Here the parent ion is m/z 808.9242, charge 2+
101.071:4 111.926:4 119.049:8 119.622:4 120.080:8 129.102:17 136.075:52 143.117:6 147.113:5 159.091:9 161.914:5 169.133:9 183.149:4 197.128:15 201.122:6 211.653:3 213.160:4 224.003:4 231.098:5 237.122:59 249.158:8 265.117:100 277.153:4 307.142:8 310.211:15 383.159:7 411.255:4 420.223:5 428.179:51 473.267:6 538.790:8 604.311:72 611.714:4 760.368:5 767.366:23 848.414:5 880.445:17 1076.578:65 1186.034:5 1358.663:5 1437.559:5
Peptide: TYYLPVLYPSIC(cam)K - 99%
Calculated mass: 1615.8320 Da
Intensity explained: 83%
Cleavages seen: 9 of 12
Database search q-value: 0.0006
Protein's organism: Dictyostelium discoideum
Observed mass: 1615.834 Da
Peaks accounted for:
147.113,y1 +K
307.142,y2 +C(cam)
420.223,y3 +I
604.311,y5 +PS
767.366,y6 +Y
880.445,y7 +L
1076.578,y9 +PV
538.790,y9++
265.117,b2 +TY
428.179,b3 +Y
129.102,y1-H2O
237.122,a2
169.133,int. PV-CO
197.128,int. PV
201.122,int. SI
213.160,int. VL
249.158,int. YL-CO
277.153,int. YL
310.211,int. LPV
136.075,Imm-Y

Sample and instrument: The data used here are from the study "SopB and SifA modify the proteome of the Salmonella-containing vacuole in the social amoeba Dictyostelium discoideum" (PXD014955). Species listed for the study: Dictyostelium discoideum and Salmonella enterica subsp. enterica serovar Typhimurium str. 14028S. Experimental condition: fraction: gel slice 2. The protein sample was treated with trypsin for digestion. Instrument: Q Exactive (fragmentation by HCD).